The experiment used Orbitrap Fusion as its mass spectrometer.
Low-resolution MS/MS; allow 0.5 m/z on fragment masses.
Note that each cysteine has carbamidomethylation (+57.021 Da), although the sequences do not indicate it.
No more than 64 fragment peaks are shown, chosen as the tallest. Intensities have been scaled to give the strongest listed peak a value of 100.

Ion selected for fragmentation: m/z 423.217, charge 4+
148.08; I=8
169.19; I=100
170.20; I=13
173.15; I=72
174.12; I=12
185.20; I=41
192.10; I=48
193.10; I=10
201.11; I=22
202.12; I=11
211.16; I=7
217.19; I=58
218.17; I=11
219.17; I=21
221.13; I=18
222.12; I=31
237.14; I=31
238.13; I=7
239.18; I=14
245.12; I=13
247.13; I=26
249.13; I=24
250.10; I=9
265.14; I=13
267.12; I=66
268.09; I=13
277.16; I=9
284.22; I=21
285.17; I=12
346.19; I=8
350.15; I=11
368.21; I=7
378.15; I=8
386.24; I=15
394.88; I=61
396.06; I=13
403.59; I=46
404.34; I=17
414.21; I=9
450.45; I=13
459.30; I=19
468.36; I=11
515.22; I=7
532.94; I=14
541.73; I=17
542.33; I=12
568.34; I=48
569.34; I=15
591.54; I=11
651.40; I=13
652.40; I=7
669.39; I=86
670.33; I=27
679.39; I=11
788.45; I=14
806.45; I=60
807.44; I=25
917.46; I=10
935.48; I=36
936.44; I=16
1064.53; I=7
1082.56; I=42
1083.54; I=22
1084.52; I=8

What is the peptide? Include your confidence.
IMYTVFEHTFHVR(+10.01) - very strong

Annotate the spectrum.
185.20 = y1 | 211.16 = y3^2 | 217.19 = a2 | 245.12 = b2 | 284.22 = y2 | 378.15 = b6^2 | 394.88 = y9^3 or y6-H2O^2 | 403.59 = y6^2 | 459.30 = y7-H2O^2 | 468.36 = y7^2 | 532.94 = y8-H2O^2 | 541.73 = y8^2 | 568.34 = y4 | 569.34 = y4 13C | 591.54 = y9^2 | 651.40 = y5-H2O | 669.39 = y5 | 670.33 = y5 13C | 806.45 = y6 | 807.44 = y6 13C | 917.46 = y7-H2O | 935.48 = y7 | 936.44 = y7 13C | 1064.53 = y8-H2O | 1082.56 = y8 | 1083.54 = y8 13C

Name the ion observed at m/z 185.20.
It is y1 at m/z 185.20: the last residue (R), charge 1+.

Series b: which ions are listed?
b2 and b6.

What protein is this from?
Glycine--tRNA ligase (GARS1, P41250), residues 584 to 596.

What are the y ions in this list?
y1, y2, y3, y4, y5, y6, y7, y8 and y9.